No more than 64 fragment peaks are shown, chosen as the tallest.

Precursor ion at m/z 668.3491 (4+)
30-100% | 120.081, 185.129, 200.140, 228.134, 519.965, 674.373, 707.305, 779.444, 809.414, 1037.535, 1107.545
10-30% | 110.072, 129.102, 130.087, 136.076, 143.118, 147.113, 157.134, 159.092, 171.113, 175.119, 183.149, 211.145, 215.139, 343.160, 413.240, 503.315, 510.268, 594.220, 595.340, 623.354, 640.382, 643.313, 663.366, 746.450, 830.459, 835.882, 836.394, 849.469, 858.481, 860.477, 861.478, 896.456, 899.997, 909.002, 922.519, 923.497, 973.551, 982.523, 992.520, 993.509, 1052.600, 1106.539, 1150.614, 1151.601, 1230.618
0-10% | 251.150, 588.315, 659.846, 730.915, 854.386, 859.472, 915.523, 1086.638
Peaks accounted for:
147.11,y1
503.32,y5
640.38,y6
1052.60,y10
595.34,y11 2+
674.37,y13 2+
730.92,y14 2+
779.44,y15 2+
519.97,y15 3+
858.48,y17 2+
909.00,y18 2+
982.52,y19 2+
171.11,b2
594.22,b5
707.31,b6
854.39,b7
129.10,y1-H2O
130.09,y1-NH3
215.14,y4-NH3 2+
623.35,y6-NH3
849.47,y17-H2O 2+
900.00,y18-H2O 2+
643.31,b6-CH4SO
143.12,a2
157.13,int(AL-CO)
183.15,int(PI-CO)
185.13,int(AL)
211.15,int(PI)
251.15,int(LH)
413.24,int(DALL)
110.07,imm. H
120.08,imm. F
Leading candidate: VAM[Oxidation]EM[Oxidation]LFTGTPISAHDALLHGLVSK - confident
Chemical formula: C118H192N30O36S2 | Theoretical neutral mass: 2669.3557 Da | Precursor error: +4.3 ppm | Matched intensity: 53% | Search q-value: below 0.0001 | Measured neutral mass: 2669.367 Da | Order not fixed by the main ion series: V1-A2, M3-M5, G9-T10, S13-A14, D16-L19, G21-S24

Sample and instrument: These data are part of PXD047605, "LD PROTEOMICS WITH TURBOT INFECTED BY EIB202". Derived from Scophthalmus maximus. The sample: material: liver lipid droplets; time: 48 hours post-injection; treatment: PBS injection (control). Proteins were subjected to digestion with trypsin. Setup: Q Exactive HF, HCD.